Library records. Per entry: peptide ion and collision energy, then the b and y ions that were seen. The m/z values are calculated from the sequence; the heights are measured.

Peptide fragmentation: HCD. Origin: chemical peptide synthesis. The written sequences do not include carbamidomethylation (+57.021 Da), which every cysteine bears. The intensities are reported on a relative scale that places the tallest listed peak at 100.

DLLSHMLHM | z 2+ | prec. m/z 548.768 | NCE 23
150.0583 / 8 "y1+",
229.1183 / 43 "b2+",
287.1172 / 23 "y2+",
334.6540 / 3 "y5++",
342.2024 / 22 "b3+",
378.1700 / 17 "y6++",
400.2013 / 9 "y3+",
429.2344 / 10 "b4+",
434.7120 / 71 "y7++",
474.2420 / 100 "b8++",
491.2541 / 26 "y8++",
531.2418 / 17 "y4+",
566.2933 / 7 "b5+",
668.3007 / 25 "y5+",
697.3338 / 6 "b6+",
755.3327 / 61 "y6+",
810.4178 / 21 "b7+",
868.4168 / 33 "y7+",
947.4767 / 8 "b8+"

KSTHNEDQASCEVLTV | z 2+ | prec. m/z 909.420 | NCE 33
110.0706 / 6 "imm H",
118.0863 / 3 "y1+",
219.1339 / 37 "y2+",
317.1819 / 4 "b3+",
332.2180 / 4 "y3+",
454.2408 / 12 "b4+",
470.7096 / 6 "b8++",
506.2281 / 28 "b9++",
549.7441 / 20 "b10++",
568.2838 / 5 "b5+",
629.7595 / 26 "b11++",
694.2808 / 100 "b12++",
697.3264 / 7 "b6+",
743.8150 / 37 "b13++",
800.3570 / 12 "b14++",
812.3533 / 18 "b7+",
940.4119 / 10 "b8+",
1011.4490 / 22 "b9+",
1098.4811 / 15 "b10+",
1387.5543 / 12 "b12+",
1486.6227 / 7 "b13+"

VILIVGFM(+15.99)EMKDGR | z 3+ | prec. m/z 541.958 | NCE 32
175.1190 / 5 "y1+",
213.1598 / 65 "b2+",
232.1404 / 39 "y2+",
326.2438 / 27 "b3+",
347.1674 / 8 "y3+",
439.3279 / 5 "b4+",
441.6940 / 6 "y7++",
475.2623 / 7 "y4+",
515.2283 / 13 "y8++",
543.7390 / 66 "y9++",
593.2732 / 100 "y10++",
606.3028 / 10 "y5+",
649.8152 / 35 "y11++",
706.3572 / 50 "y12++",
735.3454 / 14 "y6+",
762.8993 / 4 "y13++",
1029.4492 / 4 "y8+",
1086.4707 / 23 "y9+",
1185.5391 / 12 "y10+"

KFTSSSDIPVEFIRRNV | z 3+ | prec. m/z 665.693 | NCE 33
276.1707 / 22 "b2+",
377.2183 / 4 "b3+",
388.2303 / 3 "y3+",
402.7456 / 6 "y6++",
565.3275 / 21 "y9++",
621.8695 / 82 "y10++",
679.3830 / 5 "y11++",
722.8990 / 12 "y12++",
753.3414 / 5 "b7+",
766.4150 / 21 "y13++",
804.4839 / 3 "y6+",
809.9310 / 42 "y14++",
860.4548 / 100 "y15++",
866.4254 / 4 "b8+",
933.5265 / 1 "y7+",
933.9891 / 63 "y16++",
939.4971 / 4 "b16++",
1129.6477 / 4 "y9+"

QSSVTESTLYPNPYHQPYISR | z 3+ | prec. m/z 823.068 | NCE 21
216.0979 / 25 "b2+",
686.3439 / 100 "y11++",
767.8755 / 88 "y12++",
824.4175 / 38 "y13++",
874.9414 / 38 "y14++",
918.4574 / 62 "y15++",
982.9787 / 50 "y16++",
1033.5026 / 88 "y17++",
1083.0367 / 12 "y18++",
1126.5527 / 38 "y19++"